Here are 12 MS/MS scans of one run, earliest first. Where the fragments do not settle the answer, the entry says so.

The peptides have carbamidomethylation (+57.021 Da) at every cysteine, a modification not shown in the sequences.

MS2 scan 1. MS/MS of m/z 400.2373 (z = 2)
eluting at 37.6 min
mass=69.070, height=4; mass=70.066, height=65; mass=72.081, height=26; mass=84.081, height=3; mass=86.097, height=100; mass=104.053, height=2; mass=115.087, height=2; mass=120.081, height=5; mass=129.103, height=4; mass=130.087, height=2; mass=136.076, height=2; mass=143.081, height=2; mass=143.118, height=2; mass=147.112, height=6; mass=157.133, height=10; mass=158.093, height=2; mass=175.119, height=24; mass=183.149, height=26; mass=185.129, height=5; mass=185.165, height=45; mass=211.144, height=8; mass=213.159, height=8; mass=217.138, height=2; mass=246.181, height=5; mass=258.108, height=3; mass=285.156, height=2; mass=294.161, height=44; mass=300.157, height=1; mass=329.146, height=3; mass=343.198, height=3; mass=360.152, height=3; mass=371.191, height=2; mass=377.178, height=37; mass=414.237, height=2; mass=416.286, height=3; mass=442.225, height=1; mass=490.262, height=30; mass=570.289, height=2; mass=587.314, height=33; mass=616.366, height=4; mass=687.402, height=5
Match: LVPLSDR
Probability correct: 0.60
Identified fragments: 86.097: imm L/I, 70.066: imm P, 185.165: a2, 294.161: y5^2+, 377.178: y3, 587.314: y5, 490.262: y4, 72.081: imm V, 183.149: int(PL-CO), 175.119: y1, 211.144: int(PL), 213.159: b2, 360.152: y3-NH3, 570.289: y5-NH3, 285.156: y5-H2O^2+, 158.093: y1-NH3

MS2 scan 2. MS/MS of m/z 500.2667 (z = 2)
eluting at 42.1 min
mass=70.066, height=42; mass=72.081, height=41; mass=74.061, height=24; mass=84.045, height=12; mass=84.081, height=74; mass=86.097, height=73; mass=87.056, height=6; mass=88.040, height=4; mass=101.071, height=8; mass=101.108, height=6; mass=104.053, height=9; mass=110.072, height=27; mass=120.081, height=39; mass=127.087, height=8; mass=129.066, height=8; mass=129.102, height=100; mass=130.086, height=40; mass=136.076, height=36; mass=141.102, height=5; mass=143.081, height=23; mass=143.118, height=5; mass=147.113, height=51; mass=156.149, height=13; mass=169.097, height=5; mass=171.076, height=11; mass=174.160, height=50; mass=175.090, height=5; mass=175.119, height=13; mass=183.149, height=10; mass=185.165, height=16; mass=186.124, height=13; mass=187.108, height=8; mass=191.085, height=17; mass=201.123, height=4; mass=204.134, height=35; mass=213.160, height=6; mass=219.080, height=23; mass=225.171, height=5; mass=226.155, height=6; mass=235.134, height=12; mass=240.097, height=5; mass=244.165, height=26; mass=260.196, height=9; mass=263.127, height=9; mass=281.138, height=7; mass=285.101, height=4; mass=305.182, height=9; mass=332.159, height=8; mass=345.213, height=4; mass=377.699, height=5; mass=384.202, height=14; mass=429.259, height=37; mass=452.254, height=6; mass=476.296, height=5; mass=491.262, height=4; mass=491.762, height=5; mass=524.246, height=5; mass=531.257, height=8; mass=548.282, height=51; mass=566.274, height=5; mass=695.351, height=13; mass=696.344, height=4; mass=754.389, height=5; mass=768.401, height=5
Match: RIYDFTGK
Probability correct: 0.70
Identified fragments: 129.102: y1-H2O, 84.081: imm K-NH3, 86.097: imm L/I, 548.282: b4, 147.113: y1, 130.086: y1-NH3, 120.081: imm F, 136.076: imm Y, 204.134: y2, 74.061: imm T, 695.351: b5, 186.124: y2-H2O, 305.182: y3, 531.257: b4-NH3, 187.108: y2-NH3, 101.108: imm K, 452.254: y4, 491.762: precursor-H2O^2+ 13C, 491.262: precursor-H2O^2+, 88.040: imm D

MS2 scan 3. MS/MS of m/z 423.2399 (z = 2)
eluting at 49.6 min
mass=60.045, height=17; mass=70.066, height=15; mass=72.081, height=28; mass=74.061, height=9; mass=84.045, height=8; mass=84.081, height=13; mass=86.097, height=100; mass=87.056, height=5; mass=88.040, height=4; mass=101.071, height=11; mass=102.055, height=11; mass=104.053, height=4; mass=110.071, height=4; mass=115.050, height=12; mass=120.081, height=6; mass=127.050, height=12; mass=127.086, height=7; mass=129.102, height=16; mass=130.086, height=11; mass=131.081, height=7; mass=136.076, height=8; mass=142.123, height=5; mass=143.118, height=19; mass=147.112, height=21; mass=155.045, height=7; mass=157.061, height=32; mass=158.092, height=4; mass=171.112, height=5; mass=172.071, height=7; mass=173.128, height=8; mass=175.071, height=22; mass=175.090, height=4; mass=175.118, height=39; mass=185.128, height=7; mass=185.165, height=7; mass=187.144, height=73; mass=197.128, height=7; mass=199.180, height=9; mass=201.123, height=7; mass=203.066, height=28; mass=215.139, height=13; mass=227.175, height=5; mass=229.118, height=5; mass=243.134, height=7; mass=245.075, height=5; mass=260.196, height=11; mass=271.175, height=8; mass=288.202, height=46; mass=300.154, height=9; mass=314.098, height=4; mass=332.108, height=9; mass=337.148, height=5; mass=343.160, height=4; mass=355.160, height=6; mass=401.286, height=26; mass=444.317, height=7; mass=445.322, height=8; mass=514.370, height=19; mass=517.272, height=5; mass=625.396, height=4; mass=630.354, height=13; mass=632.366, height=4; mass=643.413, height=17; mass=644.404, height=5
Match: SDELLIR
Probability correct: 0.85
Modified residues: none; Molecular formula: C36H64N10O13; Monoisotopic mass: 844.4654 Da
Identified fragments: 86.097: imm L/I, 288.202: y2, 175.118: y1, 203.066: b2, 401.286: y3, 175.071: a2, 514.370: y4, 60.045: a1, 643.413: y5, 102.055: imm E, 332.108: b3, 84.045: imm E-H2O, 271.175: y2-NH3, 88.040: imm D, 625.396: y5-H2O, 158.092: y1-NH3, 314.098: b3-H2O

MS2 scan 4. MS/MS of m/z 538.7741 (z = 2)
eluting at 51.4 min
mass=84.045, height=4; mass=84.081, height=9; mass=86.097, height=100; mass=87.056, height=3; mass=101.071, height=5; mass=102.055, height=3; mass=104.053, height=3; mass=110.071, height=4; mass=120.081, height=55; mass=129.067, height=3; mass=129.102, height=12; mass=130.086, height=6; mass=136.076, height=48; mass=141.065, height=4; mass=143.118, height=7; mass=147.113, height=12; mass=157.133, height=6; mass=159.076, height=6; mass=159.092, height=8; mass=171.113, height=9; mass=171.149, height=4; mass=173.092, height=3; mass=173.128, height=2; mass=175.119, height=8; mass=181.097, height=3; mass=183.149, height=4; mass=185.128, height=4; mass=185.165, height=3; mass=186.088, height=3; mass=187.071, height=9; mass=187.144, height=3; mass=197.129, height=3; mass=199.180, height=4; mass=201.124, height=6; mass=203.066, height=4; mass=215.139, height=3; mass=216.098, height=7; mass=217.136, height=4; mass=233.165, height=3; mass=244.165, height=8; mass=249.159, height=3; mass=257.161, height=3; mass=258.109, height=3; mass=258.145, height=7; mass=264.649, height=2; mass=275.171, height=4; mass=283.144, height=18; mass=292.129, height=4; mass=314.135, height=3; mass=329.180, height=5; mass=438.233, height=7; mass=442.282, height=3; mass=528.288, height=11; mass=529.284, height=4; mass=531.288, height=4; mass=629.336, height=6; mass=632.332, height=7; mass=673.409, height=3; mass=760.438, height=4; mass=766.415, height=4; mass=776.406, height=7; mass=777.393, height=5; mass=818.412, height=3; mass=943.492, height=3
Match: FYNTLYQK
Probability correct: 0.65
Identified fragments: 86.097: imm L/I, 120.081: imm F, 136.076: imm Y, 283.144: a2, 129.102: y1-H2O, 147.113: y1, 84.081: imm K-NH3, 438.233: y3, 258.145: y2-NH3, 216.098: int(NT), 130.086: y1-NH3, 101.071: imm Q, 329.180: int(NTL), 292.129: int(YQ), 766.415: y6, 275.171: y2, 84.045: imm Q-NH3, 257.161: y2-H2O, 215.139: int(TL), 87.056: imm N, 187.144: int(TL-CO), 197.129: int(TL-H2O)

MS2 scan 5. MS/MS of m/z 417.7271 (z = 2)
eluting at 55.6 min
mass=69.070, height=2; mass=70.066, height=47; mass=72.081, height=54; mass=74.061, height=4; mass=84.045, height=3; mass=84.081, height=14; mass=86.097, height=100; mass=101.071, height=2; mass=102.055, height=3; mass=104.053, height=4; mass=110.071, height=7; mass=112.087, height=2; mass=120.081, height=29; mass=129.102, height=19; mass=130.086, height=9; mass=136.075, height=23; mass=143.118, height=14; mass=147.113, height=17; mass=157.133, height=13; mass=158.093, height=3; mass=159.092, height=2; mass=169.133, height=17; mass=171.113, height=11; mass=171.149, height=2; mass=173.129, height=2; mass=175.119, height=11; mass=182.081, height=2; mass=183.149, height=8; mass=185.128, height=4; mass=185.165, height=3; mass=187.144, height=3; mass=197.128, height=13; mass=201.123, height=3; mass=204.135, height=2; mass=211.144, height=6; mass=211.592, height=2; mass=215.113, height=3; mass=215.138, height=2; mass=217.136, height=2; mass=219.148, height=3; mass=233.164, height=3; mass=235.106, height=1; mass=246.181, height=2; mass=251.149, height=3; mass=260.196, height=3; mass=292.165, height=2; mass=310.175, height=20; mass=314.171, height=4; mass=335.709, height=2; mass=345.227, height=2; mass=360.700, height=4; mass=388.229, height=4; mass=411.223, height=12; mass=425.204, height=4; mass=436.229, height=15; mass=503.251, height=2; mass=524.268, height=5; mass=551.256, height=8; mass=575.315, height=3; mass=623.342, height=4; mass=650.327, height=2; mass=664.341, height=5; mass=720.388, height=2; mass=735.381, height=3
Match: VALDFGGR
Probability correct: 0.80
Identified fragments: 86.097: imm L/I, 72.081: imm V, 120.081: imm F, 436.229: y4, 143.118: a2, 157.133: int(AL-CO), 175.119: y1, 171.113: b2, 551.256: y5, 664.341: y6, 185.128: int(AL), 158.093: y1-NH3, 215.113: y2-NH3, 735.381: y7, 112.087: imm R-NH3

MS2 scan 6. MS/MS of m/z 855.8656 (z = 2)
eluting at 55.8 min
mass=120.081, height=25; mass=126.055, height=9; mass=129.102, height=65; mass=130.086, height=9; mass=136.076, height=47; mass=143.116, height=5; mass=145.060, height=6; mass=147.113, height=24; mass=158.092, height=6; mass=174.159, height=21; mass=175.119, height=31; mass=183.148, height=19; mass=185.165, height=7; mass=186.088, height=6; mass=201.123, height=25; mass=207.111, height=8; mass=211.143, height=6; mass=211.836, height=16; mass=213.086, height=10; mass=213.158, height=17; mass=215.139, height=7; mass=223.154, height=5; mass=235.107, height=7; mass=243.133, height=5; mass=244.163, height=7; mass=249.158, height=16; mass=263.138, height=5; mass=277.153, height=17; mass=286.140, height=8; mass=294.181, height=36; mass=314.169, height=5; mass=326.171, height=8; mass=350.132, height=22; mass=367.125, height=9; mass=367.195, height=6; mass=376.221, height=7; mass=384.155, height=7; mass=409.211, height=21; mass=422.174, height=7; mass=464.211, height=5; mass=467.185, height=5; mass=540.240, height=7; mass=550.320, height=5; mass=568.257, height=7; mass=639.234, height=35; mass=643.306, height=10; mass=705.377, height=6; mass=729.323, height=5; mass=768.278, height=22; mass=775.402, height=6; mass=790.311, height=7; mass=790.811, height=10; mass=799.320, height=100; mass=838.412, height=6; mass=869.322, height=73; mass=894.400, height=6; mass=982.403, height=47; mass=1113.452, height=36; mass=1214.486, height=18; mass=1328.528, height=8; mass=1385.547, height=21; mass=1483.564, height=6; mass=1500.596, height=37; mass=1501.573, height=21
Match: not identified

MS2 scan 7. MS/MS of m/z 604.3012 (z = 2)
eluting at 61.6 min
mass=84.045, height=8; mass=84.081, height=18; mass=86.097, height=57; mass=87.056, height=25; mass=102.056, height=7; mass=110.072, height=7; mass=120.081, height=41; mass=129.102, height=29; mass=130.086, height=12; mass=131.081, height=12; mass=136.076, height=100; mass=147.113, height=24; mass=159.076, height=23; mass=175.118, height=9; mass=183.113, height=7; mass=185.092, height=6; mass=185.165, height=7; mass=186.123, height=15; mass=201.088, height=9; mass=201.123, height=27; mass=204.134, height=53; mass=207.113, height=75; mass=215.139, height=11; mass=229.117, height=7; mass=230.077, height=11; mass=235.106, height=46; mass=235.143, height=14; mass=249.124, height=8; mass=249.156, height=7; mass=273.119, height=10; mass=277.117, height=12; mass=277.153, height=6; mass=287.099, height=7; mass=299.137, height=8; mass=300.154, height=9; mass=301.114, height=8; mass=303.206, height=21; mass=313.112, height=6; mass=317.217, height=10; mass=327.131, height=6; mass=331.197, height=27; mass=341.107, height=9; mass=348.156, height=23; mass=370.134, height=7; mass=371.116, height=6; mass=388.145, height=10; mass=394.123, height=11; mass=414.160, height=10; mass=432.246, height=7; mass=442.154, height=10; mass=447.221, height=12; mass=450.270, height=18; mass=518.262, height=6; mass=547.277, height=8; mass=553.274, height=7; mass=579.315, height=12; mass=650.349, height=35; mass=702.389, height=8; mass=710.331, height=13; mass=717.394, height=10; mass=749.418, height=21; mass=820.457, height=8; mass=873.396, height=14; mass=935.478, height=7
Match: none found

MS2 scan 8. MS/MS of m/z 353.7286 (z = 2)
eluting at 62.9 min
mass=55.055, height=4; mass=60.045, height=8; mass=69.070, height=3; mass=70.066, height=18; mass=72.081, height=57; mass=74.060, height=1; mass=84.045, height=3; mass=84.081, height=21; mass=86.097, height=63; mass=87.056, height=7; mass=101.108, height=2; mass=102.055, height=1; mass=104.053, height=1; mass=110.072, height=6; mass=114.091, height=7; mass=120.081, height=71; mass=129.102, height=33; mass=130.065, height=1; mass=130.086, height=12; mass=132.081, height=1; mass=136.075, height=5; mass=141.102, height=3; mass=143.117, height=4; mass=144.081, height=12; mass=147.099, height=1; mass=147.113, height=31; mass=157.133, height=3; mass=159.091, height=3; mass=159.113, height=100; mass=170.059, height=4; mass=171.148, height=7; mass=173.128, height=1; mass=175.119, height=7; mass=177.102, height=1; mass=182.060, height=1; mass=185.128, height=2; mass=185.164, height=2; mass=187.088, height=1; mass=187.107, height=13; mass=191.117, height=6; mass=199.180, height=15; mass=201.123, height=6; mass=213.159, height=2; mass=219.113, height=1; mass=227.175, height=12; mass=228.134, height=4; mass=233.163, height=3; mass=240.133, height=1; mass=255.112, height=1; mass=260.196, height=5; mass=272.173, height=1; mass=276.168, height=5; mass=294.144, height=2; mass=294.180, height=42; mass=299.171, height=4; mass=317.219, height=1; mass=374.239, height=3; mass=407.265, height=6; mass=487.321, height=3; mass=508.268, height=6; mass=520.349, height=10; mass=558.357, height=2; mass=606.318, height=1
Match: no confident match

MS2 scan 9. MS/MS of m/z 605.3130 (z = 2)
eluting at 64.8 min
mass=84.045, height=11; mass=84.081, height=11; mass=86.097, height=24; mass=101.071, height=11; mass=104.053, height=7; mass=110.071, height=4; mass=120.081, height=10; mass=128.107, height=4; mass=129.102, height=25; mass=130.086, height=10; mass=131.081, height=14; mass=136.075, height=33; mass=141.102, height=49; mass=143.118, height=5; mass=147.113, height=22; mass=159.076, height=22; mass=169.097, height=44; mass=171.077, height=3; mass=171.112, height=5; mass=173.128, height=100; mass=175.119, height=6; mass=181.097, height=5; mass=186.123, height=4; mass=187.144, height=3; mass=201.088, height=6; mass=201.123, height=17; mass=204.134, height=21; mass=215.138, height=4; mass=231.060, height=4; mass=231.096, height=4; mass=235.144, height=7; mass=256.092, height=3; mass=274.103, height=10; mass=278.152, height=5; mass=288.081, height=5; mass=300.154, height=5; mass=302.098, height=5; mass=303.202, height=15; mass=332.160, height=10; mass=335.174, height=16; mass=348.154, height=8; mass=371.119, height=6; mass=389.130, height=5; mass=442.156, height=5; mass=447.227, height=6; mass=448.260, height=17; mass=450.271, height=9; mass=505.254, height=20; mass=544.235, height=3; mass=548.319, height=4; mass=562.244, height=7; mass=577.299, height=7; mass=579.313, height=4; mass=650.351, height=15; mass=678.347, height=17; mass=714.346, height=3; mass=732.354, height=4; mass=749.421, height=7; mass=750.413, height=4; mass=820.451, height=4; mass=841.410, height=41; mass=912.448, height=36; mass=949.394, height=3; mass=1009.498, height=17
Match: no peptide assigned

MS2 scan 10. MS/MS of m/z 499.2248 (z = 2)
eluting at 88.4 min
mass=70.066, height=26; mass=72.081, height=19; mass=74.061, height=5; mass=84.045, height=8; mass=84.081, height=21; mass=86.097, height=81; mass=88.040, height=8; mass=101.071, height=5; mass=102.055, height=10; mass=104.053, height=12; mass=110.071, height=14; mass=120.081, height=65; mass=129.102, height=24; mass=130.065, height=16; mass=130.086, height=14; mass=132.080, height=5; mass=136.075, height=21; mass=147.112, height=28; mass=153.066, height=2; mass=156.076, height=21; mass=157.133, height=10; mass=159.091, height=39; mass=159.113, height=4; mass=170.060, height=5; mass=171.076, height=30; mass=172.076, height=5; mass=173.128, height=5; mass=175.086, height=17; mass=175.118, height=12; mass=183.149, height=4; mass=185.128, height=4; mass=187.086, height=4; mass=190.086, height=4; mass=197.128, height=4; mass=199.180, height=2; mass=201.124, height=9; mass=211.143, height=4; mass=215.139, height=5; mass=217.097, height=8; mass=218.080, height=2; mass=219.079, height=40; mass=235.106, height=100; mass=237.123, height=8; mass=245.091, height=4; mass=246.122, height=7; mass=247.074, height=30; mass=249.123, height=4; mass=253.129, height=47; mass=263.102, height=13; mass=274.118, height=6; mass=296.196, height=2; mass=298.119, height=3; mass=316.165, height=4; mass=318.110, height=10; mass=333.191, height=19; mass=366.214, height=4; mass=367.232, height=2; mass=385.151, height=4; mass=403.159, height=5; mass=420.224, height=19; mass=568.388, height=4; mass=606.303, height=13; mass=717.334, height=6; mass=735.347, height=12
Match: DFEWSWK
Probability correct: 0.90
Modified residues: none; Molecular formula: C49H60N10O13; Monoisotopic mass: 996.4341 Da
Identified fragments: 235.106: a2, 120.081: imm F, 159.091: imm W, 147.112: y1, 129.102: y1-H2O, 84.081: imm K-NH3, 420.224: y3, 333.191: y2, 130.086: y1-NH3, 606.303: y4, 263.102: b2, 735.347: y5, 102.055: imm E, 88.040: a1, 84.045: imm E-H2O, 717.334: y5-H2O, 403.159: int(EWS), 385.151: int(EWS-H2O), 316.165: y2-NH3, 245.091: b2-H2O

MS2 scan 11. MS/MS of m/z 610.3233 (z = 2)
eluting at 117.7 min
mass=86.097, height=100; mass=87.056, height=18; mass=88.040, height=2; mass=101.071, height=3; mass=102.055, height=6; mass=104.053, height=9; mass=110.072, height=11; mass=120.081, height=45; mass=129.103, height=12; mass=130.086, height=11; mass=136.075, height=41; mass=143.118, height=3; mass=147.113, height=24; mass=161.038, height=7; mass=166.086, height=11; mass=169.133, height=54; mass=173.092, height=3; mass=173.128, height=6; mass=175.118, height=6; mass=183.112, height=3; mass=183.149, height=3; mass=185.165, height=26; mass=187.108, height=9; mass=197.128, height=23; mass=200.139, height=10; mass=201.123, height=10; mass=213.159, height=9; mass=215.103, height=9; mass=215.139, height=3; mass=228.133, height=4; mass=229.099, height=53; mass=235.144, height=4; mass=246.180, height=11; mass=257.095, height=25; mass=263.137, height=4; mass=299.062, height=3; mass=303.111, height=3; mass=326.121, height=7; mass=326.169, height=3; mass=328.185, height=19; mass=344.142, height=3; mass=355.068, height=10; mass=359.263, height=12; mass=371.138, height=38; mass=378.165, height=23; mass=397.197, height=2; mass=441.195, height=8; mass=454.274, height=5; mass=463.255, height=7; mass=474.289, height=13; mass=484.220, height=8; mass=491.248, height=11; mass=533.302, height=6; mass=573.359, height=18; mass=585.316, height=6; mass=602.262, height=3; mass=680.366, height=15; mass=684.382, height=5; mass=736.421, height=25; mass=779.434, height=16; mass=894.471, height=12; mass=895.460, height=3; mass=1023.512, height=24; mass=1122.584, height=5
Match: unknown

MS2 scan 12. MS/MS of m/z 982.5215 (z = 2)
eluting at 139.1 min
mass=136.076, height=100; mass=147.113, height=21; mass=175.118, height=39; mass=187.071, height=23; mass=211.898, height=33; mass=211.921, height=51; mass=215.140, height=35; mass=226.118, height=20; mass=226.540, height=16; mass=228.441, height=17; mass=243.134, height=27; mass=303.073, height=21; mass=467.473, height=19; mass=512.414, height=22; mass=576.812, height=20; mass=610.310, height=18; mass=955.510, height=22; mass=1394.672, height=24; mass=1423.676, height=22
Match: none found

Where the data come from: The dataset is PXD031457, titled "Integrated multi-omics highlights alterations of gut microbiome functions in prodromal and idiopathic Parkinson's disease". Conditions of this sample: organism: human gut metagenome; material: feces. Cleaved with trypsin. Analysis was carried out on Q Exactive HF.